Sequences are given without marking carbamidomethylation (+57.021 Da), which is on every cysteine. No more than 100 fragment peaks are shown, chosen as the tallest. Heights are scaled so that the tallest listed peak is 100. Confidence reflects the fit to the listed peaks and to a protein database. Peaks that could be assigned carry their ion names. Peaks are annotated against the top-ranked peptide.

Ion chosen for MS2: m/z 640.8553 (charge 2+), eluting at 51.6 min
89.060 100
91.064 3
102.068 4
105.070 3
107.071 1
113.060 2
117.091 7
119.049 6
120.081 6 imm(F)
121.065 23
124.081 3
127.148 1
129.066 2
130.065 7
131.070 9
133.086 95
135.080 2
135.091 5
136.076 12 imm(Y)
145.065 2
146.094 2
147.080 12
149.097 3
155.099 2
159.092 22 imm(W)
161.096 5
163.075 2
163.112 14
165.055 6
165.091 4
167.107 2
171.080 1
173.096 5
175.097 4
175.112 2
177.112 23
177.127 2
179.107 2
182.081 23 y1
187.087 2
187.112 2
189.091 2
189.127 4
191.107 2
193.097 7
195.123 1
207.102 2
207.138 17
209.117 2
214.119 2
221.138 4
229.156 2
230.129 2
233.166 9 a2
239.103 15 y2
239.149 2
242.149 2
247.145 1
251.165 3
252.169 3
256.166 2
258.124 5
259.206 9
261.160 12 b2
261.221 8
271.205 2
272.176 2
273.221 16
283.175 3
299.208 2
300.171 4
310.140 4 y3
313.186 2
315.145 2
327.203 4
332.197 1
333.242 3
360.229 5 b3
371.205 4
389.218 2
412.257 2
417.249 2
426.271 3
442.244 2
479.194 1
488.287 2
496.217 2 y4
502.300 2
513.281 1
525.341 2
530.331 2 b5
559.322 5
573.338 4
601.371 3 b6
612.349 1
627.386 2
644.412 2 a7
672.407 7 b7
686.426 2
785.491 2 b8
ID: IFVVAAALWAGY [near certain]
PTMs: none
Molecular formula: C65H93N13O14
Monoisotopic mass: 1279.6965 Da
Mass error: -0.3 ppm
Matched intensity: 19%
Bond coverage: 9 of 11
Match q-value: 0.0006
Protein: Multifunctional protein CAD (CAD, P27708)
Residues: 810-821
Protein's organism: Homo sapiens
Order not fixed by the main ion series: I1-F2, V4-A5

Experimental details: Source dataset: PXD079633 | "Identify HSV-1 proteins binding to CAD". The analysed material came from Homo sapiens. Proteolysis: trypsin. The mass spectrometer used was Q Exactive, with HCD as the fragmentation method.